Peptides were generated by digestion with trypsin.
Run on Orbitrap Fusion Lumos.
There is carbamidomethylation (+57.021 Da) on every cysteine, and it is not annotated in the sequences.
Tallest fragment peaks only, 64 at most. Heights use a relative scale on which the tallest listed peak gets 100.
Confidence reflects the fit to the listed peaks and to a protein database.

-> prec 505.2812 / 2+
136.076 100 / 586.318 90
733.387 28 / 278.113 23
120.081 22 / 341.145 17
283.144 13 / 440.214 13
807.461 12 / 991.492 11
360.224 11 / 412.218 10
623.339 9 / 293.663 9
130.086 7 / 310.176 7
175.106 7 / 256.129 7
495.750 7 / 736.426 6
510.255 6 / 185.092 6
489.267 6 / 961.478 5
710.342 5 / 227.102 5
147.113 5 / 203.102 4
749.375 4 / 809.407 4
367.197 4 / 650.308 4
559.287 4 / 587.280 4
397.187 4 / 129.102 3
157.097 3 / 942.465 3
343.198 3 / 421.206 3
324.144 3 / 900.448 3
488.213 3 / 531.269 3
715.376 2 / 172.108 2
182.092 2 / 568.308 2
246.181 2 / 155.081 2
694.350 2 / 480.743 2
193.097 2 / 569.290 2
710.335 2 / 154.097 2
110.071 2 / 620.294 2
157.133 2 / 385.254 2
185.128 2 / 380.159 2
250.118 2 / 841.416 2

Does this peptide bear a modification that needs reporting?
No modification to report.

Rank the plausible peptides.
TTAIIAEYK
Assignment confidence: almost certain

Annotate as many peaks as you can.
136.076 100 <imm. Y> / 586.318 90 <?>
733.387 28 <?> / 278.113 23 <?>
120.081 22 <?> / 341.145 17 <?>
283.144 13 <?> / 440.214 13 <?>
807.461 12 <y7> / 991.492 11 <?>
360.224 11 <?> / 412.218 10 <?>
623.339 9 <y5> / 293.663 9 <?>
130.086 7 <y1-NH3> / 310.176 7 <y2>
175.106 7 <a2> / 256.129 7 <b3-H2O>
495.750 7 <?> / 736.426 6 <y6>
510.255 6 <y4> / 185.092 6 <b2-H2O>
489.267 6 <?> / 961.478 5 <?>
710.342 5 <?> / 227.102 5 <?>
147.113 5 <y1> / 203.102 4 <b2>
749.375 4 <?> / 809.407 4 <?>
367.197 4 <?> / 650.308 4 <?>
559.287 4 <?> / 587.280 4 <?>
397.187 4 <?> / 129.102 3 <y1-H2O>
157.097 3 <?> / 942.465 3 <?>
343.198 3 <?> / 421.206 3 <y3-H2O>
324.144 3 <?> / 900.448 3 <?>
488.213 3 <?> / 531.269 3 <?>
715.376 2 <?> / 172.108 2 <?>
182.092 2 <?> / 568.308 2 <?>
246.181 2 <?> / 155.081 2 <?>
694.350 2 <?> / 480.743 2 <?>
193.097 2 <?> / 569.290 2 <?>
710.335 2 <?> / 154.097 2 <?>
110.071 2 <?> / 620.294 2 <?>
157.133 2 <?> / 385.254 2 <?>
185.128 2 <?> / 380.159 2 <?>
250.118 2 <?> / 841.416 2 <?>